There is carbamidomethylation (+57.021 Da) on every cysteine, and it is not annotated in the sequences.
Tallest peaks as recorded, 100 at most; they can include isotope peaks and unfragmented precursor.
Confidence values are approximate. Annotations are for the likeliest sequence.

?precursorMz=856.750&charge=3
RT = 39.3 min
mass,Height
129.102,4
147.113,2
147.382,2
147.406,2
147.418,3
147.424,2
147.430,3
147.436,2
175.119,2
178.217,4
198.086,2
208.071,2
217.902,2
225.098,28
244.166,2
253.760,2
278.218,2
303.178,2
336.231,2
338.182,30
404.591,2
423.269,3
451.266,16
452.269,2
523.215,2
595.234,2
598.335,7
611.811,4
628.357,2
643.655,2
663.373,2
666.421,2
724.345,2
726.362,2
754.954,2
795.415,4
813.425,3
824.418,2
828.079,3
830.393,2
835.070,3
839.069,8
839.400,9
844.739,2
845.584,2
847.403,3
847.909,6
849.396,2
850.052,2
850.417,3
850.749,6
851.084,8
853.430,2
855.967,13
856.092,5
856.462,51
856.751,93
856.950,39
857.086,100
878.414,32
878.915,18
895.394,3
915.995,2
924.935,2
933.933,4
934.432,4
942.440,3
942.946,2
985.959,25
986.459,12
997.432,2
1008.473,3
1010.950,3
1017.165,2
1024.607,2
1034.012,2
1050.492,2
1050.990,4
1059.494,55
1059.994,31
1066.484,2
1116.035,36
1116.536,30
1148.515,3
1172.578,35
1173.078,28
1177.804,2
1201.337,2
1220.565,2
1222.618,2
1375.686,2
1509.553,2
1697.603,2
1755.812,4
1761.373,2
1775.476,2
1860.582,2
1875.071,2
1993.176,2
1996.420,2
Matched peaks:
y(1) +K 147.113
y(4) +SCE 523.215
y(7) +SRE 895.394
y(8) +I 1008.473
y(10) +TL 1222.618
y(10)^2 611.811
y(15) 1755.812
y(15)^2 878.414
y(16)^2 +Q 942.440
y(17)^2 +S 985.959
y(18)^2 +F 1059.494
y(19)^2 +I 1116.035
y(20)^2 +L 1172.578
b(2) +SH 225.098
b(3) +L 338.182
b(4) +I 451.266
b(5) +F 598.335
b(7) +SQ 813.425
b(13)^2 724.345
y(1)-H2O 129.102
y(16)-NH3^2 933.933
y(18)-H2O^2 1050.492
y(18)-NH3^2 1050.990
b(7)-H2O 795.415
a(4) 423.269
parent-H2O^3 850.749
parent^3 856.751
b(4) iso1 452.269
parent-H2O^3 iso1 851.084
parent^3 iso1 857.086
y(15)^2 iso1 878.915
y(16)-NH3^2 iso1 934.432
y(16)^2 iso1 942.946
y(17)^2 iso1 986.459
y(18)^2 iso1 1059.994
y(19)^2 iso1 1116.536
y(20)^2 iso1 1173.078
Candidates, best first:
1. SHLIFSQPSYADTLISRESCEK, probability 0.99
PTMs: only the fixed ones | Chemical formula: C111H174N30O38S | Theoretical neutral mass: 2567.2326 Da | Neutral mass: 2567.228 Da | Order not fixed by the main ion series: S1-H2, P8-D12, S16-E18, S19-E21

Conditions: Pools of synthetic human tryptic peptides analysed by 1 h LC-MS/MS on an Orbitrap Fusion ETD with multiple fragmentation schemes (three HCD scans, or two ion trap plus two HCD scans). The technique used to fragment the peptides was HCD. No biological sample was used; the peptides were synthesised.